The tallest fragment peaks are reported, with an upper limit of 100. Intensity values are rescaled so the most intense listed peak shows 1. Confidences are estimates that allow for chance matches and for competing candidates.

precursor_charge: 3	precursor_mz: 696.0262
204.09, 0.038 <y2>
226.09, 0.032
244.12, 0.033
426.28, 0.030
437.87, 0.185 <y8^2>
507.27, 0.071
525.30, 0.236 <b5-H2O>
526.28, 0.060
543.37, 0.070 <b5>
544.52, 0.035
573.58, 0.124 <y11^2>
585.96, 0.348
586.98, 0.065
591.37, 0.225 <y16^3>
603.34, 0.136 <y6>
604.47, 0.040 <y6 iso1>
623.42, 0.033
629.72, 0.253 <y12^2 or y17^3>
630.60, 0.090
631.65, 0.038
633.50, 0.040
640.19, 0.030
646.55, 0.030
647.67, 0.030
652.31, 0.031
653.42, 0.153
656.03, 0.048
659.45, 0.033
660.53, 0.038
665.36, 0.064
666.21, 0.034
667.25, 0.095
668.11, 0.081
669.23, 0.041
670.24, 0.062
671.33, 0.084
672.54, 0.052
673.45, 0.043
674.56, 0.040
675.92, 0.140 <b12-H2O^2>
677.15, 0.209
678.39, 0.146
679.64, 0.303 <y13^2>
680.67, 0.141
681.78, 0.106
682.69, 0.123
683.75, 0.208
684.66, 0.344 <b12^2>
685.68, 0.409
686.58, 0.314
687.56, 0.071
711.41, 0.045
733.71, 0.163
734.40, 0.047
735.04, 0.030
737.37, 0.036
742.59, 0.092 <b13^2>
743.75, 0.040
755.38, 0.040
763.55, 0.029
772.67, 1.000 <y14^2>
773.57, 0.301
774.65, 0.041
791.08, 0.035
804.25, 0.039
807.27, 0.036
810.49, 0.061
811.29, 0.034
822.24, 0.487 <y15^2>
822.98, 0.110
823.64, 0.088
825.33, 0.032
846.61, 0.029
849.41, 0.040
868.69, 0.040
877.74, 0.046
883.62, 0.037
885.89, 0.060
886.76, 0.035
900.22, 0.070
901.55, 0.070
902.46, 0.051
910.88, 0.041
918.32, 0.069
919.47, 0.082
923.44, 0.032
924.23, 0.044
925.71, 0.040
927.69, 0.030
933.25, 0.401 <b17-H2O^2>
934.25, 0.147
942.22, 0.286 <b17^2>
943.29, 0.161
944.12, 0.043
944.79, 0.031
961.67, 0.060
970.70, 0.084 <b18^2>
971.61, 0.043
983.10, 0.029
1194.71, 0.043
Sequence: EADKVWVLGVDRDQAAEGK
Certainty: 99%
PTMs: none | Formula: C90H144N26O31 | Monoisotopic mass: 2085.0491 Da | Mass error: +3.7 ppm | Matched intensity: 42% | Bond coverage: 10 of 18 | Neutral mass: 2085.057 Da

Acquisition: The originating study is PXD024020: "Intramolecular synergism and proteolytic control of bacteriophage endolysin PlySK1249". Organisms in this study: Streptococcus agalactiae FSL S3-026 and Streptococcus dysgalactiae subsp. equisimilis SK1249. Cleavage enzyme: trypsin. MS2 resolution: low (0.5 m/z tolerance).